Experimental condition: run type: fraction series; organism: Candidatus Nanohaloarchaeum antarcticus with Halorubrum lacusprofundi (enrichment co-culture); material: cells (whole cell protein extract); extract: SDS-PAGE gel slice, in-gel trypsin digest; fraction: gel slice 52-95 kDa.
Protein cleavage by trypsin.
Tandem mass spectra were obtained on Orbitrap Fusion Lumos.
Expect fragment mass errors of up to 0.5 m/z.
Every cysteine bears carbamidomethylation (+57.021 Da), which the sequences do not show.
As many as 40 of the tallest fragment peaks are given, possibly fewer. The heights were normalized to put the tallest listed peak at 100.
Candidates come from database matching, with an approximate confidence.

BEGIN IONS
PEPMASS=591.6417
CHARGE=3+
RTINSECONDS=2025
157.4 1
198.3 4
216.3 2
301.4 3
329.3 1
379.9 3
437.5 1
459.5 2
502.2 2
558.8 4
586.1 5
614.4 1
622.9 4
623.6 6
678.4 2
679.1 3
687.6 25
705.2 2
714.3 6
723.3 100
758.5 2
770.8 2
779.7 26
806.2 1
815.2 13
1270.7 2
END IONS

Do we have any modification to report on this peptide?
No modifications to list.

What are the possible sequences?
  GSAIAEELEDAIDRKR	0.99

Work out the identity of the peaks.
ion	m/z
b3-H2O+	198.3
b3+	216.3
a4+	301.4
b4+	329.3
y6++	379.9
y3+	459.5
parent-H2O+++	586.1
y10++	622.9
y5+ or y11++	687.6
y12++	723.3
y6+	758.5
y13-H2O++	770.8
y13++	779.7
y14++	815.2